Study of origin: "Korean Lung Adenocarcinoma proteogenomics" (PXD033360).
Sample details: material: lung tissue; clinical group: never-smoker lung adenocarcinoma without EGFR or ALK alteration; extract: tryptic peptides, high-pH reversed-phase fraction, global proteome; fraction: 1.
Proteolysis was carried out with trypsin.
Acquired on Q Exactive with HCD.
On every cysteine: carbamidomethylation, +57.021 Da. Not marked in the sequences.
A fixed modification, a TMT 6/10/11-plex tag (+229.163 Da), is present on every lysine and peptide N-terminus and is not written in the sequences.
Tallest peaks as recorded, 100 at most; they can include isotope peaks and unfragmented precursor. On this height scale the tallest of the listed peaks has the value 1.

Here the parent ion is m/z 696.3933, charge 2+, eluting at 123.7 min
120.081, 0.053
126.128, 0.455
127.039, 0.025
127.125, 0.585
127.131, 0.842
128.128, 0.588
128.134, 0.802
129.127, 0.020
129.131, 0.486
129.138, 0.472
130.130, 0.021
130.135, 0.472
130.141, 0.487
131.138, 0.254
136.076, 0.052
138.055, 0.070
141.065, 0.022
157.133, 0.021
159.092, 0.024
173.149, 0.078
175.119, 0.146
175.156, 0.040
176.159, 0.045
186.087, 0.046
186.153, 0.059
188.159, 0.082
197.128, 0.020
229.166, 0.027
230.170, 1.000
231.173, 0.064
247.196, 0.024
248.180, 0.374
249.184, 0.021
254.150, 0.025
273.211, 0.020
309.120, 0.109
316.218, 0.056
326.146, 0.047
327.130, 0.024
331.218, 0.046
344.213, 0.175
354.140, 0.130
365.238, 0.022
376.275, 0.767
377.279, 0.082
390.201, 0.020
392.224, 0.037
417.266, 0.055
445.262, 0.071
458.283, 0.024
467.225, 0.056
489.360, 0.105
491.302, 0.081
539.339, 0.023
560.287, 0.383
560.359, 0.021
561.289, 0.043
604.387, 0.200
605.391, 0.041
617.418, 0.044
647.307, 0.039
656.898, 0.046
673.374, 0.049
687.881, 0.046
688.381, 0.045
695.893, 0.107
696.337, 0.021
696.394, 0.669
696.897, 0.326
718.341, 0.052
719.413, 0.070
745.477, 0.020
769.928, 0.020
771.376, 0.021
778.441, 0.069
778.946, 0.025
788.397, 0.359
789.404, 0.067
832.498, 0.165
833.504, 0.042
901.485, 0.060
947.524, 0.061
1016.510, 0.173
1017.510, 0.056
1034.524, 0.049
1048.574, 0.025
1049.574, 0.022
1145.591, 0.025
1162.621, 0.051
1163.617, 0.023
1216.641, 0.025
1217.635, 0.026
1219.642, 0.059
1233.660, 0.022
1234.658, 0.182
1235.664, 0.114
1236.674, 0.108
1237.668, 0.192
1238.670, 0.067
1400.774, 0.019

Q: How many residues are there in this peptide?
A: Residue count: 8.

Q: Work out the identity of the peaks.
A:
mz,ion
376.275,y1 +K
491.302,y2 +D
604.387,y3 +L
719.413,y4 +D
832.498,y5 +L
947.524,y6 +D
1048.574,y7 +T
344.213,b1 +N
445.262,b2 +T
560.287,b3 +D
673.374,b4 +L
788.397,b5 +D
901.485,b6 +L
1016.510,b7 +D
771.376,b5-17
316.218,a1
417.266,a2
687.881,precursor-17^2+
696.394,precursor^2+
230.170,intact tag
126.128,tag reporter
127.125,tag reporter
127.131,tag reporter
128.128,tag reporter
128.134,tag reporter
129.127,tag reporter
129.131,tag reporter
129.138,tag reporter
130.130,tag reporter
130.135,tag reporter
130.141,tag reporter
131.138,tag reporter
231.173,intact tag iso1
377.279,y1 iso1
561.289,b3 iso1
605.391,y3 iso1
688.381,precursor-17^2+ iso1
696.897,precursor^2+ iso1
789.404,b5 iso1
833.504,y5 iso1
1017.510,b7 iso1
1049.574,y7 iso1

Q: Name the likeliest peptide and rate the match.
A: NTDLDLDK [secure, 99%]

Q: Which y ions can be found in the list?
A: y1, y2, y3, y4, y5, y6 and y7.